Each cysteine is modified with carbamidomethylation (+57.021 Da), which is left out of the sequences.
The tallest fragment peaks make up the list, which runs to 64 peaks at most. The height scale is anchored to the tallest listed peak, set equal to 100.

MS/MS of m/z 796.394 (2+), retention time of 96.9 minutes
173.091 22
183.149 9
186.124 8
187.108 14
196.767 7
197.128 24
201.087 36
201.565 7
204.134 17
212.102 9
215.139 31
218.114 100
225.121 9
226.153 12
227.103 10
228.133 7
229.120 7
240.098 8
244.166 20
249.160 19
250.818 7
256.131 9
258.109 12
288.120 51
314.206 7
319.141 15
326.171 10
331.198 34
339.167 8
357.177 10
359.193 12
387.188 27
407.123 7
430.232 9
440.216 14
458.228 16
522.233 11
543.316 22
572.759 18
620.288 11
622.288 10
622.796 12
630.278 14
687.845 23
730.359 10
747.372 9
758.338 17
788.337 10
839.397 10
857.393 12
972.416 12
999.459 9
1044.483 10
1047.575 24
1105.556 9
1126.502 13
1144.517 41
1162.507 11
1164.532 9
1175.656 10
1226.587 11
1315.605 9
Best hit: TADVAGDGTTTATVLAQ
ID confidence: confident
Modified residues: none
Chemical formula: C65H110N18O28
Theoretical neutral mass: 1590.7737 Da
Share of listed intensity explained: 44%
Peptide ends: one end was not made by the enzyme
Fragment assignments:
b2	173.091
y2-17	201.087
y2	218.114
internal VAG	228.133
b3	288.120
internal TVL	314.206
y3	331.198
internal ADVA	357.177
a4	359.193
b4	387.188
a5	430.232
b5-18	440.216
b5	458.228
b7	630.278
b9	788.337
b11-18	972.416
b13-18	1144.517
b13	1162.507

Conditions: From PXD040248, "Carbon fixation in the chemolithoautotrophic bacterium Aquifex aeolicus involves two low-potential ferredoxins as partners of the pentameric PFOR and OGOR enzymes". Material from Aquifex aeolicus was analysed. Peptides were produced with trypsin as the protease. Acquisition: HCD on Q Exactive.